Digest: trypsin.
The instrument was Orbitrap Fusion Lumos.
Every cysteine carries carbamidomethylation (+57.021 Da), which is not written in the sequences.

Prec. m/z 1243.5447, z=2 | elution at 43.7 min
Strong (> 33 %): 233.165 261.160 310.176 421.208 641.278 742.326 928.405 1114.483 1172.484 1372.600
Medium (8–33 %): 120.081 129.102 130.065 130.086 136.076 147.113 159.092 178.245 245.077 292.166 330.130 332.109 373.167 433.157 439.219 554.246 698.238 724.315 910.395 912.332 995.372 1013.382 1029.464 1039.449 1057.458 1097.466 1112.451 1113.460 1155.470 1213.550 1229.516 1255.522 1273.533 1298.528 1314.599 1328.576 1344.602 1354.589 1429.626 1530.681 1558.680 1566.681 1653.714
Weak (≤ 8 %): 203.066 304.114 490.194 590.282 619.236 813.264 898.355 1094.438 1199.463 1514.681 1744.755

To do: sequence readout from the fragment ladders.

For the precursor at m/z 1243.5447 in charge state 2+, the neutral mass is 2485.075 Da.

y series, read from the C-terminus, beginning at water plus a proton (19.018):
y1 147.113: +128.095 = K
y2 310.176: +163.063 = Y
y3 439.219: +129.043 = E
y4 554.246: +115.027 = D
y5 641.278: +87.032 = S
y6 742.326: +101.048 = T
y7 928.405: +186.079 = W
y8 1114.483: +186.078 = W
y9 1213.550: +99.067 = V
y10 1314.599: +101.049 = T
y11 1429.626: +115.027 = D
y12 1566.681: +137.055 = H
y13 1653.714: +87.033 = S
Delta (MH+ - last y): 832.37 = a stretch that the mass alone does not identify

b series (read from the N-terminus; start 1.007, a proton):
b2 261.160: +260.153 = a mass that would fit F + L/I
b? 590.282: +329.122 = a stretch that the mass alone does not identify
b? 1057.458: +467.176 = a stretch that the mass alone does not identify
b? 1172.484: +115.026 = D
b? 1273.533: +101.049 = T
b? 1372.600: +99.067 = V
b? 1558.680: +186.080 = W
b? 1744.755: +186.075 = W

Joining the ladders at b 590.282 and y 1653.714: 243.09 = a mass that would fit D + Q, or E + N, or G + W

Reading, N- to C-terminus: {260.153}{329.122}{243.09}SHDTVWWTSDEYK (unresolved stretches are given as masses).

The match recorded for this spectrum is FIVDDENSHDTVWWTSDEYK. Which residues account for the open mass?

260.153 Da is FI, whose residues add up to 260.152.
329.122 Da is VDD, whose residues add up to 329.122.
243.09 Da is EN, whose residues add up to 243.086.
Whole peptide: calculated 2485.071 Da, measured 2485.075.

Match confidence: very strong, 99%
Assignments: 147.113: y1, 310.176: y2, 439.219: y3, 554.246: y4, 641.278: y5, 742.326: y6, 928.405: y7, 1114.483: y8, 1213.550: y9, 1314.599: y10, 1429.626: y11, 1566.681: y12, 1653.714: y13, 1113.460: y18 2+, 261.160: b2, 590.282: b5, 1057.458: b9, 1172.484: b10, 1273.533: b11, 1372.600: b12, 1558.680: b13, 1744.755: b14, 129.102: y1-H2O, 130.086: y1-NH3, 292.166: y2-H2O, 421.208: y3-H2O, 724.315: y6-H2O, 910.395: y7-H2O, 1097.466: y8-NH3, 1039.449: b9-H2O, 1255.522: b11-H2O, 1354.589: b12-H2O, 233.165: a2, 1029.464: a9, 1344.602: a12, 1530.681: a13, 203.066: internal SD, 245.077: internal DE, 304.114: internal TSD, 330.130: internal VDD, 332.109: internal SDE, 373.167: internal WW, 433.157: internal TSDE, 490.194: internal WTSD, 120.081: imm. F, 136.076: imm. Y, 159.092: imm. W